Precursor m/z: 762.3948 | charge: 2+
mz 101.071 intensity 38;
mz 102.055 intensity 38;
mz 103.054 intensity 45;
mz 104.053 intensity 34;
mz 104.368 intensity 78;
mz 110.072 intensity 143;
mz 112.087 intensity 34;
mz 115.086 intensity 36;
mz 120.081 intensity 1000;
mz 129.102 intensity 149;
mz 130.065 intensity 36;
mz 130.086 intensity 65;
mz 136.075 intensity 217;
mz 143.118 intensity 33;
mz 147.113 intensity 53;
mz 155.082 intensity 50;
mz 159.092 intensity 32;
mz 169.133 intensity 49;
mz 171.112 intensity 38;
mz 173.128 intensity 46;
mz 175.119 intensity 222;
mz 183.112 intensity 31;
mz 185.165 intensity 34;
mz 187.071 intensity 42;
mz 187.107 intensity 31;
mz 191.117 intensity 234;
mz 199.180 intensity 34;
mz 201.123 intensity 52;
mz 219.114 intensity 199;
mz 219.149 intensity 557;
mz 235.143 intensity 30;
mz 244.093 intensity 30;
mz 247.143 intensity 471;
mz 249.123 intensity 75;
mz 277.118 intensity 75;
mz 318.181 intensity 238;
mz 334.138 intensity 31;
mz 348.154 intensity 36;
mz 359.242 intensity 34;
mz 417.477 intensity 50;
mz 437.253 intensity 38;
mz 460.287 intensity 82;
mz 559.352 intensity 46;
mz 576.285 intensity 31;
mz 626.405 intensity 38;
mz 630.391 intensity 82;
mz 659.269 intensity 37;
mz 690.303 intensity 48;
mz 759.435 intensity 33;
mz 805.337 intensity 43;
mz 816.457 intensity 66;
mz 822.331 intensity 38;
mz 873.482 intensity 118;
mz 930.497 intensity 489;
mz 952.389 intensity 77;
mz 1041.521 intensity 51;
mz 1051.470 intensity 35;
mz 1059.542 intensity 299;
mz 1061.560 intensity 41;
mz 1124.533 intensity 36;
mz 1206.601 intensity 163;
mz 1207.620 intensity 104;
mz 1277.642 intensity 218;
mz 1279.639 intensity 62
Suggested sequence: FVAFEGGGEAVTALR (confident)
Modifications: none
Chemical formula: C69H106N18O21
Theoretical neutral mass: 1522.7780 Da
Precursor mass error: -1.9 ppm
Intensity explained: 74%
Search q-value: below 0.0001
Protein: Tripartite tricarboxylate transporter family receptor (L490_4842, A0ABR4RGK2)
Protein positions: 191-205
Protein's organism: Bordetella bronchiseptica
Assigned peaks:
* 120.081 = imm(F)
* 219.149 = a2
* 930.497 = y10
* 247.143 = b2
* 1059.542 = y11
* 318.181 = b3
* 191.117 = internal-AF-CO
* 175.119 = y1
* 1277.642 = y13
* 219.114 = internal-AF
* 1206.601 = y12
* 873.482 = y9
* 460.287 = y4
* 630.391 = y6
* 249.123 = internal-FE-CO
* 277.118 = internal-FE
* 816.457 = y8
* 201.123 = internal-VT
* 1041.521 = y11-H2O
* 173.128 = internal-VT-CO
* 559.352 = y5
* 187.071 = internal-EG
* 171.112 = internal-VA
* 102.055 = imm(E)
* 348.154 = internal-AFE
* 112.087 = imm(R-NH3)
* 359.242 = y3
* 143.118 = internal-VA-CO
* 759.435 = y7
* 576.285 = b5-H2O
* 183.112 = internal-VT-H2O
* 334.138 = internal-FEG
* 244.093 = internal-EGG

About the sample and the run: The biological source of the sample is Bordetella bronchiseptica. Recorded for this sample: material: cells; medium: Stainer-Scholte medium. Enzyme used for proteolysis: trypsin. The mass spectrometer was Q Exactive.